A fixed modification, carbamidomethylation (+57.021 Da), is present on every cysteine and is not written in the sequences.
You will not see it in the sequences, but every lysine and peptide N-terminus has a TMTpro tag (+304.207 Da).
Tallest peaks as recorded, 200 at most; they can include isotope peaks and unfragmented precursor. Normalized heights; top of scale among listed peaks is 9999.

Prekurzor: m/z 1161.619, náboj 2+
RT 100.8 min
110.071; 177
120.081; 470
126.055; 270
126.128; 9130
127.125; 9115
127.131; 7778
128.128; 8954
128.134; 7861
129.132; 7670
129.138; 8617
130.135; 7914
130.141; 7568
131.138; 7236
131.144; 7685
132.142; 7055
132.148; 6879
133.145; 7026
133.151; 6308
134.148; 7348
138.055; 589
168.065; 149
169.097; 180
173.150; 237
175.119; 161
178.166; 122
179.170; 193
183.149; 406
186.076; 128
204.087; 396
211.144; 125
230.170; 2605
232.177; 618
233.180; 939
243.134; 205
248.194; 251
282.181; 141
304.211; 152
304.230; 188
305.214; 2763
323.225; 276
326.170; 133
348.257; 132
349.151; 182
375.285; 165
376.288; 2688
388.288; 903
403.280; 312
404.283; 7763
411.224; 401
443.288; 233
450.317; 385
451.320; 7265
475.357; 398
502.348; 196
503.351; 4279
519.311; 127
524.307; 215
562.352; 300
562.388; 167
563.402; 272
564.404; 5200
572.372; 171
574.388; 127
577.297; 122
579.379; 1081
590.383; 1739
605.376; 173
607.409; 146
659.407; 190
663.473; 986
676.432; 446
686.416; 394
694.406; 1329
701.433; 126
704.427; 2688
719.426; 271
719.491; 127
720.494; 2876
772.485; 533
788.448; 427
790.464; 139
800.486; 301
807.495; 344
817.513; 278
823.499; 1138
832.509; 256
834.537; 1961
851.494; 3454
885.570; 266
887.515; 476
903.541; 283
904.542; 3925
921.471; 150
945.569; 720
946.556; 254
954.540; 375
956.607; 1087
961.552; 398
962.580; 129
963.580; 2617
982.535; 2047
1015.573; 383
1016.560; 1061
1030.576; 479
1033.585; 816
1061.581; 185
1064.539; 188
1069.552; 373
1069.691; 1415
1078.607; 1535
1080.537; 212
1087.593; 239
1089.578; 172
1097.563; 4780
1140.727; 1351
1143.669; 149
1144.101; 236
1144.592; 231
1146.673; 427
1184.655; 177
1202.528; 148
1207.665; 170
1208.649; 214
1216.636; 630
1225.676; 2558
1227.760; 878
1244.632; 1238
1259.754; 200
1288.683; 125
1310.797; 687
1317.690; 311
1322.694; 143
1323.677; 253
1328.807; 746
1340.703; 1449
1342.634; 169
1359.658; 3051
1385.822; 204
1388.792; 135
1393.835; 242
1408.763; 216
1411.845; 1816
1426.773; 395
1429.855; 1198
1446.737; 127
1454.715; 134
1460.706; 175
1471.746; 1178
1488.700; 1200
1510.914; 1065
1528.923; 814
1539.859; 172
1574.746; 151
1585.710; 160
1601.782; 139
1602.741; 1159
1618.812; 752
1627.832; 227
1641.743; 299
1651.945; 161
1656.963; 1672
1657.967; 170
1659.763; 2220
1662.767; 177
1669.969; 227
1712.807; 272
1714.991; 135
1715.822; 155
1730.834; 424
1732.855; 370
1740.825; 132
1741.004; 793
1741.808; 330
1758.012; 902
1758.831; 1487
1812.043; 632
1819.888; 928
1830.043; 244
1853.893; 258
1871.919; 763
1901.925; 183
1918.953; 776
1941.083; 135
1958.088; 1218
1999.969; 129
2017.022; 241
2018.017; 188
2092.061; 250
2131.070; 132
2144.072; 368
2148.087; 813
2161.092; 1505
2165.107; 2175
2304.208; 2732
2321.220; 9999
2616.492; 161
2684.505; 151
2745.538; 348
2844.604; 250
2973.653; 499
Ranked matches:
1. VVSNFMDFDENGVLK [high, 99%]
Modified residues: only the fixed ones; Monoisotopic mass: 2321.2223 Da; Intensity explained: 75%; Order taken from the database: none
Peaks accounted for:
imm. F 120.081
reporter 126.128
reporter 127.125
reporter 127.131
reporter 128.128
reporter 128.134
reporter 129.132
reporter 129.138
reporter 130.135
reporter 130.141
reporter 131.138
reporter 131.144
reporter 132.142
reporter 132.148
reporter 133.145
reporter 133.151
reporter 134.148
intact tag 305.214
internal SNF 349.151
a1 376.288
b1 404.283
y1 451.320
a2 475.357
b2 503.351
a3 562.388
y2 564.404
b3-H2O 572.372
b3 590.383
y3 663.473
a4 676.432
b4-H2O 686.416
b4 704.427
y4 720.494
y5-NH3 817.513
a5 823.499
y5 834.537
b5 851.494
y6-H2O 945.569
y6-NH3 946.556
a6 954.540
y6 963.580
b6 982.535
y7-NH3 1061.581
y7 1078.607
b7-NH3 1080.537
b7 1097.563
y8-H2O 1207.665
y8-NH3 1208.649
a8 1216.636
y8 1225.676
b8 1244.632
y9-H2O 1322.694
y9-NH3 1323.677
y9 1340.703
b9-NH3 1342.634
b9 1359.658
y10-NH3 1454.715
a10 1460.706
y10 1471.746
b10 1488.700
a11 1574.746
b11-NH3 1585.710
y11-NH3 1601.782
b11 1602.741
y11 1618.812
b12-H2O 1641.743
b12 1659.763
y12-NH3 1715.822
a13 1730.834
y12 1732.855
b13-H2O 1740.825
b13-NH3 1741.808
b13 1758.831
y13 1819.888
b14-H2O 1853.893
b14 1871.919
y14-NH3 1901.925
y14 1918.953

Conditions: Organism: Rattus norvegicus. Conditions of this sample: material: hippocampus; time: young adult (8 weeks old at start); tmt mix: ethanol gavage and water gavage rats; fraction: 5. The proteins were cleaved with trypsin. Mass spectrometer: Q Exactive HF.